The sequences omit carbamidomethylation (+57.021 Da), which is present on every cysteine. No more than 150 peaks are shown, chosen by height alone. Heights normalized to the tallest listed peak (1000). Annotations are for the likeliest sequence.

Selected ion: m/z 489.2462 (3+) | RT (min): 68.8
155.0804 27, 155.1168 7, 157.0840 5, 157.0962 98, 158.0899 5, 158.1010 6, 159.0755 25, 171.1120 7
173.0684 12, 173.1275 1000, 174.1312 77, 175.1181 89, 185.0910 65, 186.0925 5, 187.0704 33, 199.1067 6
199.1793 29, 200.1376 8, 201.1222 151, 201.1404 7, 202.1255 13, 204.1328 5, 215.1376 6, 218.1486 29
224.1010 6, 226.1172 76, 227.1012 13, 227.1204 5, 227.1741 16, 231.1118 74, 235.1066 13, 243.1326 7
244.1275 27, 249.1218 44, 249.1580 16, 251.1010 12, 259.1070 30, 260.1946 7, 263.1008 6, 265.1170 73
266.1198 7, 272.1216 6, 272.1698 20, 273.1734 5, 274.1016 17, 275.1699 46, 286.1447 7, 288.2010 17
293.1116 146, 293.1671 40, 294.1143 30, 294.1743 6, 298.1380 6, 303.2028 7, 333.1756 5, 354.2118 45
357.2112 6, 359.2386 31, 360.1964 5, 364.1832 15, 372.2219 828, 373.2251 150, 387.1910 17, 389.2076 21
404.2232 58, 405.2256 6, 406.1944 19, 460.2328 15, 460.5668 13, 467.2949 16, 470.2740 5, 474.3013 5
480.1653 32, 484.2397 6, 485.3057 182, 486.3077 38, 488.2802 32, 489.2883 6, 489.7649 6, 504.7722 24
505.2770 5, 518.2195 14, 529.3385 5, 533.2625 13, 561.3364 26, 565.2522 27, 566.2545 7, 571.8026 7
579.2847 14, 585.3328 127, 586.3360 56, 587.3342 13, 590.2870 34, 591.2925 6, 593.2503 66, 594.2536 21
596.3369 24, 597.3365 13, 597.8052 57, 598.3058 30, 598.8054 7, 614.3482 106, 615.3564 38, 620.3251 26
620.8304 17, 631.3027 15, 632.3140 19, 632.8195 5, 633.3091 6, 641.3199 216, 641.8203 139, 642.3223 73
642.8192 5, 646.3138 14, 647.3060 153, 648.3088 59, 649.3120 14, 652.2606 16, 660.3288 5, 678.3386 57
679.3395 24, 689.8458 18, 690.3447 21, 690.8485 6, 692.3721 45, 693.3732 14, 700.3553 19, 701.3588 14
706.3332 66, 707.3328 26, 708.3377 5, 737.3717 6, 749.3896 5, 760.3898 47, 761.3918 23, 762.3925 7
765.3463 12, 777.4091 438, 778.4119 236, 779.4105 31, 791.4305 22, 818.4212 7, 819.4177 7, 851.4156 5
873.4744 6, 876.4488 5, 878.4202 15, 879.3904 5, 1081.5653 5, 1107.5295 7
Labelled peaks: a2 (157.10), y1-NH3 (158.09), a2 M+1 (158.10), y1 (175.12), b2 (185.09), b2 M+1 (186.09), a3 (244.13), b3 (272.12), y3 (404.22), y3 M+1 (405.23), y13(3+) (460.23), y13(3+) M+1 (460.57), b5 (480.17), y4 (533.26), a6 (565.25), a6 M+1 (566.25), y5 (590.29), y5 M+1 (591.29), b6 (593.25), b6 M+1 (594.25), y11(2+) (597.81), y11(2+) M+1 (598.31), y11(2+) M+2 (598.81), y12-H2O(2+) (632.31), y12-H2O(2+) M+1 (632.82), y12(2+) (641.32), y12(2+) M+1 (641.82), y12(2+) M+2 (642.32), y12(2+) M+3 (642.82), y6 (647.31), y6 M+1 (648.31), y6 M+2 (649.31), a7 (678.34), a7 M+1 (679.34), y13(2+) (689.85), y13(2+) M+1 (690.34), y13(2+) M+2 (690.85), b7 (706.33), b7 M+1 (707.33), b7 M+2 (708.34), y7 (760.39), y7 M+1 (761.39), y7 M+2 (762.39), b8 (819.42), y8 (873.47)
Best hit: SPSGEIILGGETQR and a sodium ion in place of a proton (+21.982 Da), position not fixed by the fragments, 0.90
Measured neutral mass: 1464.717 Da

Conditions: For digestion, trypsin was used. The mass spectrometer was Q Exactive.